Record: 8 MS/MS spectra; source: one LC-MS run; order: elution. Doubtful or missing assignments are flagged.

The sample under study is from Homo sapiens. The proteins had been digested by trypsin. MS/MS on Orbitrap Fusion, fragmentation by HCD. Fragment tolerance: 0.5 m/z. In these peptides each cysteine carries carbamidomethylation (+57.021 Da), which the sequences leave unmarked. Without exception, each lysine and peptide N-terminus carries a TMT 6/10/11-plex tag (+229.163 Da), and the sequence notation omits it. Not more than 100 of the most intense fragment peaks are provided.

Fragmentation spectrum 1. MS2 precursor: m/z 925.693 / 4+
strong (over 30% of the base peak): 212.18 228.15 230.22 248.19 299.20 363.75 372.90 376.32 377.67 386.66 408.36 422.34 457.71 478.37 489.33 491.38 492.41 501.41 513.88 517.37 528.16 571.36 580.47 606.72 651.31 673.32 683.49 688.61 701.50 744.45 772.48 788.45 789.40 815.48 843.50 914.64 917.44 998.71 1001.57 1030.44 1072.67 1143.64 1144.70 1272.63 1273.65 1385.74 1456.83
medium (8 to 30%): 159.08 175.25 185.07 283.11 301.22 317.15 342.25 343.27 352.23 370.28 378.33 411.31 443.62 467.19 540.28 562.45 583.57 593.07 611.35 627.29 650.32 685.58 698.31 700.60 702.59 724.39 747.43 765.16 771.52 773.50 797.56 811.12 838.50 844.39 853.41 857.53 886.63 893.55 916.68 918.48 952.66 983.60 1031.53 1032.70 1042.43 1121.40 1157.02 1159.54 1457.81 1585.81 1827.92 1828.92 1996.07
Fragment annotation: {"y1": 175.25, "b3": 489.33, "y4": 491.38, "y5": 651.31, "b5": 701.50, "b5 iso1": 702.59, "y21+++": 724.39, "y23+++ or y6-NH3": 771.52, "b6": 772.48, "b6 iso1": 773.50, "y6": 788.45, "y6 iso1": 789.40, "b7": 843.50, "b7 iso1": 844.39, "y15++": 857.53, "b8 or y17++": 914.64, "y7": 917.44, "y7 iso1": 918.48, "b9-H2O": 983.60, "y19++": 998.71, "b9": 1001.57, "y8": 1030.44, "y8 iso1": 1031.53, "y20++": 1042.43, "b10": 1072.67, "y22++": 1121.40, "y9": 1143.64, "y9 iso1": 1144.70, "y23++": 1157.02, "b11": 1159.54, "y10": 1272.63, "y10 iso1": 1273.65, "y11": 1385.74, "y12 or b31++": 1456.83, "y13": 1585.81, "y17": 1827.92, "y17 iso1": 1828.92, "y19": 1996.07}
Peptide: STAPS(fo)AAASASASAAASSPAGGGAEALELLEHCGVCR (prob. 50%); or ST(fo)APSAAASASASAAASSPAGGGAEALELLEHCGVCR (prob. 20%); or STAPSAAAS(fo)ASASAAASSPAGGGAEALELLEHCGVCR (prob. 15%)
Too few site-determining ions to place the modification firmly.
Neutral mass: 3698.743 Da

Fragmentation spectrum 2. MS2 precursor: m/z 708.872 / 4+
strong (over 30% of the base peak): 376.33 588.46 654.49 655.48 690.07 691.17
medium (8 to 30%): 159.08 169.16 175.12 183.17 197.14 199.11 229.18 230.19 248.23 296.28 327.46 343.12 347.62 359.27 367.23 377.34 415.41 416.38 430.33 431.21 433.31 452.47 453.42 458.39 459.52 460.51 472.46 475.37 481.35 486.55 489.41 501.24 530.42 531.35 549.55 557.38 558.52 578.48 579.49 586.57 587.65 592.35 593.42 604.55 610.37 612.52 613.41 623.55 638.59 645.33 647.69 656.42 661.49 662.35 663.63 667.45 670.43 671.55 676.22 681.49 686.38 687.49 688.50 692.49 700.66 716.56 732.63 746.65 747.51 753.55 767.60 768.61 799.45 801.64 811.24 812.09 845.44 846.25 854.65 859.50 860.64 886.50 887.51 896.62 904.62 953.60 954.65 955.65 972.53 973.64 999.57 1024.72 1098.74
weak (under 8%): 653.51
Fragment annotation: {"y1": 175.12, "y3": 359.27, "y4": 458.39, "b7++": 530.42, "y5": 557.38, "y6": 654.49, "y6 iso1": 655.48, "b9++": 661.49, "b10++": 690.07, "b11++": 746.65, "y7": 767.60, "y7 iso1": 768.61, "b12++": 811.24, "b13++": 854.65, "b5": 859.50, "y17++": 887.51, "y8": 896.62, "y9": 953.60, "b6": 972.53, "y10": 1024.72}
Peptide: TFS(fo)HELSDFGLESTAGEIPVVAIR (prob. 65%); or T(fo)FSHELSDFGLESTAGEIPVVAIR (prob. 25%)
Too few site-determining ions to place the modification firmly.
Neutral mass: 2831.459 Da

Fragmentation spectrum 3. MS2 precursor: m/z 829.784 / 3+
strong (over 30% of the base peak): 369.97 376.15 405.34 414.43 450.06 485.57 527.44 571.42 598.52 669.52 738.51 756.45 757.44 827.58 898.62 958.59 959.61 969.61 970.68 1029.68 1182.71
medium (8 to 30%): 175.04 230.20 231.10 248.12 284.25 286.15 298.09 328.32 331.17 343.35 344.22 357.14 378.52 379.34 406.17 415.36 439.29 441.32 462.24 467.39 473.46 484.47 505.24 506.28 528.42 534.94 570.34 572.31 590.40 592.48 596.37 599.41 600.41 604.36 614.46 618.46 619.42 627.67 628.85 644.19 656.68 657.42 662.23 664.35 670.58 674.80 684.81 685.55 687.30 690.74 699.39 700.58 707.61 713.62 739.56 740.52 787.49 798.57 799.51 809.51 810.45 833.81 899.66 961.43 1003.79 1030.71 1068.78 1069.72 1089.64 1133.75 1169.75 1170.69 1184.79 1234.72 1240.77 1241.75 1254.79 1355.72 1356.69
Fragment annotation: {"y1": 175.04, "b1": 343.35, "b2 or y8++": 414.43, "y4-NH3": 467.39, "y4": 484.47, "b3": 527.44, "b3 iso1": 528.42, "y5": 571.42, "y5 iso1": 572.31, "b4": 598.52, "b4 iso1": 599.41, "b13++": 656.68, "b5": 669.52, "b5 iso1": 670.58, "y6": 699.39, "b6-H2O or y7-H2O": 738.51, "y7": 756.45, "y7 iso1": 757.44, "y8-H2O or b7-H2O": 809.51, "y8 or b7": 827.58, "b8": 898.62, "b8 iso1": 899.66, "y9": 958.59, "y9 iso1": 959.61, "b9": 969.61, "b9 iso1": 970.68, "y10": 1029.68, "y10 iso1": 1030.71, "b10": 1068.78, "b12": 1254.79}
Peptide: LALAASAAAVDAGM(ox)AMAGQSPVLR (prob. 90%); or LALAASAAAVDAGMAM(ox)AGQSPVLR (prob. 5%)
Too few site-determining ions to place the modification firmly.
Monoisotopic mass: 2486.3188 Da; Neutral mass: 2486.330 Da; Order taken from the database: A2-L3, S6-A8, D11-A12, M16-A17, P21-L23

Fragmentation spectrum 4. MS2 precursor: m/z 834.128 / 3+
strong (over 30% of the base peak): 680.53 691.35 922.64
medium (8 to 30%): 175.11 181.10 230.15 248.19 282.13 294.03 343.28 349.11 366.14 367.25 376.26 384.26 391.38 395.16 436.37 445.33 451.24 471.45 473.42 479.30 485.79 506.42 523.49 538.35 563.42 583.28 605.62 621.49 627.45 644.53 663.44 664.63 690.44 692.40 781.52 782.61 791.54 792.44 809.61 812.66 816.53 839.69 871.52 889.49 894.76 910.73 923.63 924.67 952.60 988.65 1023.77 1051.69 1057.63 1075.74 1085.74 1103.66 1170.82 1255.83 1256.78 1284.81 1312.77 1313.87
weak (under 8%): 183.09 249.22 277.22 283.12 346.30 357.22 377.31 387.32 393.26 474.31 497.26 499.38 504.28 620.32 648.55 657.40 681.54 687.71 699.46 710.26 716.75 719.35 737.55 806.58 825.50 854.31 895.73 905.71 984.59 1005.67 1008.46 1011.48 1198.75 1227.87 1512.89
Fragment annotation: none made
Peptide: not identified
Neutral mass: 2499.362 Da

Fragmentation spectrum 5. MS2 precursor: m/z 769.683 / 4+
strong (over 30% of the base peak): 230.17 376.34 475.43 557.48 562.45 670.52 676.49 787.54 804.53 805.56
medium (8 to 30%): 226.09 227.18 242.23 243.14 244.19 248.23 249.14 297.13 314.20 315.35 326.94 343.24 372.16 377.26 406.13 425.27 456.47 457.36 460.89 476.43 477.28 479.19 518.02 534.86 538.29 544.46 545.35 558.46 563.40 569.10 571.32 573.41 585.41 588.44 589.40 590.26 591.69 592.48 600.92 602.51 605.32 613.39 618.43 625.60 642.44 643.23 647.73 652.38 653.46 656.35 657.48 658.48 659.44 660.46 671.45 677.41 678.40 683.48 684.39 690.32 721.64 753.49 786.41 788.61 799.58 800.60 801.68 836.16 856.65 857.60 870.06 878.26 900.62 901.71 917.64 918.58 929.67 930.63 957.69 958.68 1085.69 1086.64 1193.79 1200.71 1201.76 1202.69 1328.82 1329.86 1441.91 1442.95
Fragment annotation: {"b1": 343.24, "y1": 376.34, "y1 iso1": 377.26, "b2": 456.47, "y2": 475.43, "y2 iso1": 476.43, "y3-H2O": 544.46, "b3": 557.48, "b3 iso1": 558.46, "y3": 562.45, "y3 iso1": 563.40, "y4-NH3": 659.44, "y4-NH3 iso1": 660.46, "b4": 670.52, "y4": 676.49, "y4 iso1": 677.41, "b11++": 721.64, "y5-NH3": 787.54, "y5-NH3 iso1": 788.61, "b5": 799.58, "y5": 804.53, "b6": 856.65, "b6 iso1": 857.60, "b14++": 878.26, "y6-NH3": 900.62, "y6": 917.64, "a7 or y14-H2O++": 929.67, "b7": 957.69, "b8": 1085.69, "y8": 1193.79, "b9 or b19++": 1200.71, "b10": 1328.82, "b11": 1441.91, "b11 iso1": 1442.95}
Peptide: IITIT(fo)GTQDQIQNAQYLLQNSVK (prob. 60%); or IIT(fo)ITGTQDQIQNAQYLLQNSVK (prob. 20%); or IITITGT(fo)QDQIQNAQYLLQNSVK (prob. 10%)
Too few site-determining ions to place the modification firmly.
Neutral mass: 3074.703 Da

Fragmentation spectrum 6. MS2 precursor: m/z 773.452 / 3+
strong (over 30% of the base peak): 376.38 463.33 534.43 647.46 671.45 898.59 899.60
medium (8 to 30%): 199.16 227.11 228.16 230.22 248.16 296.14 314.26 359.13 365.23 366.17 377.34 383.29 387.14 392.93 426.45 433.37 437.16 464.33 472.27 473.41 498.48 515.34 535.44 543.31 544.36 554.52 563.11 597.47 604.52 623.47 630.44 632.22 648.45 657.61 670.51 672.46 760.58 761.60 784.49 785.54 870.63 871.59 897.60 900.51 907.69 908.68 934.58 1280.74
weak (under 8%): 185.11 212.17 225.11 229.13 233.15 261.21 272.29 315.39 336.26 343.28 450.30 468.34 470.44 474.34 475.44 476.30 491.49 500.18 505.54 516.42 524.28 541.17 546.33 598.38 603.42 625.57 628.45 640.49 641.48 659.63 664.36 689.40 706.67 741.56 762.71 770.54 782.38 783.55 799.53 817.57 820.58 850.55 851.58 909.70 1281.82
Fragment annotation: {"y1": 376.38, "y1 iso1": 377.34, "y2": 463.33, "y2 iso1": 464.33, "b2": 472.27, "a3": 515.34, "y3": 534.43, "y3 iso1": 535.44, "b3": 543.31, "y8++": 554.52, "b8++": 563.11, "y4-NH3": 630.44, "y4": 647.46, "y4 iso1": 648.45, "b4": 671.45, "b4 iso1": 672.46, "y5": 760.58, "b5": 784.49, "b5 iso1": 785.54, "b6": 898.59, "b6 iso1": 899.60, "y6": 907.69, "y6 iso1": 908.68, "b10-H2O": 1280.74, "b10-H2O iso1": 1281.82}
Peptide: T(fo)LAQLNPESSLFIIASK (prob. 90%)
Monoisotopic mass: 2317.3299 Da; Neutral mass: 2317.334 Da; Order taken from the database: T1-L2, P7-E8, S10-L11

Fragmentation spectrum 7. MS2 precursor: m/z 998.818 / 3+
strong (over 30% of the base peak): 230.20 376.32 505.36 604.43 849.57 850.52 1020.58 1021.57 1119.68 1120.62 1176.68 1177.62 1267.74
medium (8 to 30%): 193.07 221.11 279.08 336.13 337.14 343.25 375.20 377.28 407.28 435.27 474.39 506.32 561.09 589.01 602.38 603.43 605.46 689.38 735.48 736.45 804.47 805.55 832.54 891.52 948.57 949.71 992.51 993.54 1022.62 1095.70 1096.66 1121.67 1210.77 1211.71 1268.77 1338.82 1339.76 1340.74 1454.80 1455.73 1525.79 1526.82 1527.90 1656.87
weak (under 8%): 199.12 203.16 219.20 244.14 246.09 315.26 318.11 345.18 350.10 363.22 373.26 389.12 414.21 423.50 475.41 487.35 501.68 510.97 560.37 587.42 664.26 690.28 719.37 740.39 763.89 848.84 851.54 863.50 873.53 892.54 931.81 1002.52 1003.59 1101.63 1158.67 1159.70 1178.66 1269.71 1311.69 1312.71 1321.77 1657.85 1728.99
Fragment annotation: {"a1": 315.26, "b1": 343.25, "y1": 376.32, "y1 iso1": 377.28, "b2": 474.39, "b2 iso1": 475.41, "y2-H2O": 487.35, "y2": 505.36, "y2 iso1": 506.32, "y3-NH3": 587.42, "b9++": 589.01, "b3": 602.38, "y3": 604.43, "y3 iso1": 605.46, "b4": 689.38, "y4": 735.48, "y4 iso1": 736.45, "b5": 804.47, "b5 iso1": 805.55, "y5-NH3": 832.54, "y5": 849.57, "y5 iso1": 850.52, "a6": 863.50, "b6-H2O": 873.53, "b6": 891.52, "b6 iso1": 892.54, "y6": 948.57, "y6 iso1": 949.71, "b7-H2O": 1002.52, "b7": 1020.58, "b7 iso1": 1021.57, "y7": 1095.70, "y7 iso1": 1096.66, "b8-H2O": 1101.63, "b8": 1119.68, "b8 iso1": 1120.62, "b9-H2O": 1158.67, "b9-NH3": 1159.70, "b9": 1176.68, "y8": 1210.77, "y8 iso1": 1211.71, "y9": 1267.74, "y9 iso1": 1268.77, "a10": 1311.69, "y10": 1338.82, "b10": 1339.76, "b10 iso1": 1340.74, "b11": 1454.80, "b11 iso1": 1455.73, "b12": 1525.79, "b12 iso1": 1526.82, "b13": 1656.87, "b13 iso1": 1657.85}
Peptide: IMQSS(fo)SEVGYDAMAGDFVNMVEK (prob. 80%); or IMQSSS(fo)EVGYDAMAGDFVNMVEK (prob. 10%)
Too few site-determining ions to place the modification firmly.
Neutral mass: 2993.432 Da

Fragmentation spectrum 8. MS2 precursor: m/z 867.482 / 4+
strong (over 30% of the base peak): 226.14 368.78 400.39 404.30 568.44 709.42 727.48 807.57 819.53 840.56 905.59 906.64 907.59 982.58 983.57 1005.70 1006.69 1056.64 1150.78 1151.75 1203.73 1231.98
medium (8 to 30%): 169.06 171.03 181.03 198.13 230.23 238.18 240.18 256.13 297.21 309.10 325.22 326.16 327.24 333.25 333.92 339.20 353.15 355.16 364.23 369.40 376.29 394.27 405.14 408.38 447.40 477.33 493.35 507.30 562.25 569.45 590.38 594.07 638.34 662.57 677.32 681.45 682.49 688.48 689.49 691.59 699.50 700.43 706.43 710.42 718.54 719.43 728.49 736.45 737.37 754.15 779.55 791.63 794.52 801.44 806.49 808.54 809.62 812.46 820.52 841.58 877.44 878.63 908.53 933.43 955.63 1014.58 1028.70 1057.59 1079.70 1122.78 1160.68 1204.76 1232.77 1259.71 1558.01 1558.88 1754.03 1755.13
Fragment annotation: {"b6++": 368.78, "b2": 400.39, "b7++": 404.30, "b4": 568.44, "b4 iso1": 569.45, "b6-H2O": 718.54, "b6-H2O iso1": 719.43, "y6": 727.48, "y6 iso1": 728.49, "b6": 736.45, "a7 or y14++": 779.55, "b7": 807.57, "b7 iso1": 808.54, "y7": 840.56, "y7 iso1": 841.58, "y16++": 877.44, "b8": 906.64, "b8 iso1": 907.59, "y8": 955.63, "b9": 1005.70, "b9 iso1": 1006.69, "y9": 1056.64, "y9 iso1": 1057.59, "y10": 1203.73, "y10 iso1": 1204.76, "y24++": 1231.98, "y14": 1558.01, "y14 iso1": 1558.88, "y16": 1754.03, "y16 iso1": 1755.13}
Peptide: VAPAPAAVVPPTGPGMAPVPTGVFTDIPIS(fo)NIR (prob. 35%)
Neutral mass: 3465.899 Da